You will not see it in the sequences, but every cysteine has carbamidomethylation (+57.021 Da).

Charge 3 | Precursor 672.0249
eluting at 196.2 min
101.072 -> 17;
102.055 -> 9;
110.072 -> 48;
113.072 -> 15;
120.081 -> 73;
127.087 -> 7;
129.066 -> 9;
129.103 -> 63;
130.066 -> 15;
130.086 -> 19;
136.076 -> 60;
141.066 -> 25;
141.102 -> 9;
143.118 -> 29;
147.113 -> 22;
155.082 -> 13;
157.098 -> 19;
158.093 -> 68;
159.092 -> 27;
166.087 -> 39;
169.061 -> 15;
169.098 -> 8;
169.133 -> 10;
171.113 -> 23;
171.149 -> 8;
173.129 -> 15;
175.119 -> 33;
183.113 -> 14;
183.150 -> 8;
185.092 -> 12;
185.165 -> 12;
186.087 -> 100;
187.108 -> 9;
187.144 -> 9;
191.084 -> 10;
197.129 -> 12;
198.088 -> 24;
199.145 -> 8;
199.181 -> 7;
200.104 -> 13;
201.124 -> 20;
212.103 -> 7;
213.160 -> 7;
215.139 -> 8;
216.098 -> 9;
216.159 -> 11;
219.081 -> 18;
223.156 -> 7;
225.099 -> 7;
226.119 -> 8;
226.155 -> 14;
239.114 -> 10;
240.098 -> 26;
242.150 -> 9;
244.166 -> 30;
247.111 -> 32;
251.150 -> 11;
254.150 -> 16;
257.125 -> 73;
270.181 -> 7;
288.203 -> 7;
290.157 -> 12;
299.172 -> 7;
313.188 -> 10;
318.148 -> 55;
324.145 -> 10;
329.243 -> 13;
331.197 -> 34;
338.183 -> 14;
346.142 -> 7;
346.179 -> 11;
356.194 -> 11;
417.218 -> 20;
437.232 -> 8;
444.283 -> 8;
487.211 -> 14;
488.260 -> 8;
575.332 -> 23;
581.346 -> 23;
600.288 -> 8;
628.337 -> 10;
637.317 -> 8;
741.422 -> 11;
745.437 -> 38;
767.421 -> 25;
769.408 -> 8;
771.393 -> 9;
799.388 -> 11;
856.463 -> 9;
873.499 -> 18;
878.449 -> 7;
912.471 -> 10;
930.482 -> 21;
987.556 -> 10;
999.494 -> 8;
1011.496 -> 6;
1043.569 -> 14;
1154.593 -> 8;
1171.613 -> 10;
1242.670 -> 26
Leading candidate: NAAVVM(ox)AVAQLYWHISPK
ID confidence: 99%
Elemental formula: C93H144N24O24S
Theoretical neutral mass: 2013.0506 Da
Precursor mass error: +1.1 ppm
Source protein: AP-3 complex subunit beta-1 (AP3B1, O00203)
Peak annotations: imm. Q (101.072), imm. H (110.072), y1-H2O (129.103), y1-NH3 (130.086), imm. Y (136.076), int. AV-CO (143.118), y1 (147.113), y3-H2O^2 (157.098), a2 (158.093), imm. W (159.092), b2-NH3 (169.061), int. AV (171.113), int. VV-CO (171.149), int. IS-CO (173.129), int. IS-H2O (183.113), int. SP (185.092), b2 (186.087), int. M(ox)A-CO (191.084), int. VV (199.145), int. AQ (200.104), int. IS (201.124), int. M(ox)A (219.081), int. HI-CO (223.156), y2-H2O (226.155), b3-H2O (239.114), b3-NH3 (240.098), int. QL (242.150), y2 (244.166), int. VM(ox) (247.111), int. HI (251.150), b3 (257.125), int. AVV (270.181), int. VAQ (299.172), y3-H2O (313.188), int. VM(ox)A (318.148), int. WH (324.145), y3 (331.197), b4-H2O (338.183), int. VVM(ox) (346.179), b4 (356.194), int. AVVM(ox) (417.218), int. WHI (437.232), y4 (444.283), int. YWH (487.211), y5 (581.346), y6 (767.421), y7-H2O (912.471), y7 (930.482), y8 (1043.569), y9-NH3 (1154.593), y10 (1242.670)

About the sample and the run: Biological source: Homo sapiens. Conditions of this sample: material: primary fibroblasts; treatment: untreated control; extract: cytoplasmic fraction; method: LC-MS/MS data-dependent, Q Exactive, label-free. The protein sample was treated with trypsin for digestion. How were the ions fragmented? By HCD.